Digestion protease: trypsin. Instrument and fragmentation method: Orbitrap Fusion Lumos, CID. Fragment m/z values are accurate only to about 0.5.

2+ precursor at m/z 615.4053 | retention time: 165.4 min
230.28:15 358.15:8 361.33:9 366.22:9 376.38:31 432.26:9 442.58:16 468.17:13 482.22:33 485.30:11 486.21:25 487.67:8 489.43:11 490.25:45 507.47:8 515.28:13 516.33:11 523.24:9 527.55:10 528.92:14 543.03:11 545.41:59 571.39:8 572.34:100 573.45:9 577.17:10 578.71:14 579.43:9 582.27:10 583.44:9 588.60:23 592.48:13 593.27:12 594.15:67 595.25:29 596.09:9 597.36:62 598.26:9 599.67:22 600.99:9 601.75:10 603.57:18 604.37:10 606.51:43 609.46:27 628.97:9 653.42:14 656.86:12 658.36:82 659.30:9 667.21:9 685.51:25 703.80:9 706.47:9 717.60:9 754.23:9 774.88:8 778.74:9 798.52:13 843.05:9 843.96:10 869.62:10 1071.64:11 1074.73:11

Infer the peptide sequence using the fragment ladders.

The precursor appears at m/z 615.4053 with charge 2+; its neutral mass is 1228.796 Da.

In the y series, reading runs from the C-terminus and begins at water plus a proton (19.018):
y1 376.38: +357.36 = K(+229.16)
y3 572.34: +195.96 = tentatively P + V, order unknown
y4 685.51: +113.17 = L/I
y5 798.52: +113.01 = L/I
y6 869.62: +71.10 = A
From the last y ion to the intact peptide (MH+): 360.18 = M with the terminal +229.16

Series: b; read from: N-terminus; start: a proton (1.007):
b1 361.33: +360.32 = M with the terminal +229.16
b2 432.26: +70.93 = A
b3 545.41: +113.15 = L/I
b4 658.36: +112.95 = L/I
Difference between MH+ less water and the last b ion: 553.43 = unidentified residues

What the steps support is [+229.1629]-MALL{195.96}K[+229.1629]; they leave the rest open. L stands for leucine or isoleucine, which have the same mass.

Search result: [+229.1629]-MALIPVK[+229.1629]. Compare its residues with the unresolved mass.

195.96: PV, 196.121 by calculation
The whole peptide comes to 1228.798 Da, against 1228.796 measured.

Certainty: probable
Peak annotations:
mz,ion
361.33,b1
376.38,y1
432.26,b2
545.41,b3
572.34,y3
573.45,y3 iso1
606.51,precursor-H2O(2+)
658.36,b4
659.30,b4 iso1
685.51,y4
798.52,y5
869.62,y6